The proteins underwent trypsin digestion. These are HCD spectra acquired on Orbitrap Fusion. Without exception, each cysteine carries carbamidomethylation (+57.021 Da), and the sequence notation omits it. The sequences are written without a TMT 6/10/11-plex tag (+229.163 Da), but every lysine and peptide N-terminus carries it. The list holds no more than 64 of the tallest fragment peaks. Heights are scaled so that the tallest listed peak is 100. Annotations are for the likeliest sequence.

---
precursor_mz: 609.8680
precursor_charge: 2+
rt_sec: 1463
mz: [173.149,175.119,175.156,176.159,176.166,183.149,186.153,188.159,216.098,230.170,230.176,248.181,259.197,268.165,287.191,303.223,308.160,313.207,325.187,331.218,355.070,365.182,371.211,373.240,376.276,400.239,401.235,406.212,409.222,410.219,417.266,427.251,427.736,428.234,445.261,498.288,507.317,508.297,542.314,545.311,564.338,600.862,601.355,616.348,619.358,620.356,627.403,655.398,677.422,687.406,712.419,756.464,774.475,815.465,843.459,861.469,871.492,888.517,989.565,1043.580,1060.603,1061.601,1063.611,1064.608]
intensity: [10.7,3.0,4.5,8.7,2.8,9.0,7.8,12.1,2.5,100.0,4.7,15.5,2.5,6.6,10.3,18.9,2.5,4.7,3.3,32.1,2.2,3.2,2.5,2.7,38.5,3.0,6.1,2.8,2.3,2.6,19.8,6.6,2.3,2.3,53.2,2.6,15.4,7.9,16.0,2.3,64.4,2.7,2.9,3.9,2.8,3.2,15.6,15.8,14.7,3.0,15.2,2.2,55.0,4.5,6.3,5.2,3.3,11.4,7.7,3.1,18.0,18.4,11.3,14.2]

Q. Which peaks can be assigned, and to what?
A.
- cleaved tag, 230.170
- internal PIG, 268.165
- a1, 303.223
- internal NPI, 325.187
- b1, 331.218
- y1, 376.276
- a2, 417.266
- b2-H2O, 427.251
- b2-NH3, 428.234
- b2, 445.261
- y2, 507.317
- b3, 542.314
- y3, 564.338
- p-H2O++, 600.862
- p-NH3++, 601.355
- a4, 627.403
- b4, 655.398
- y4, 677.422
- b5, 712.419
- y5, 774.475
- a6, 815.465
- b6, 843.459
- y6-NH3, 871.492
- y6, 888.517

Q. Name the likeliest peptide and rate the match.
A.
* TNPIGMK: 99%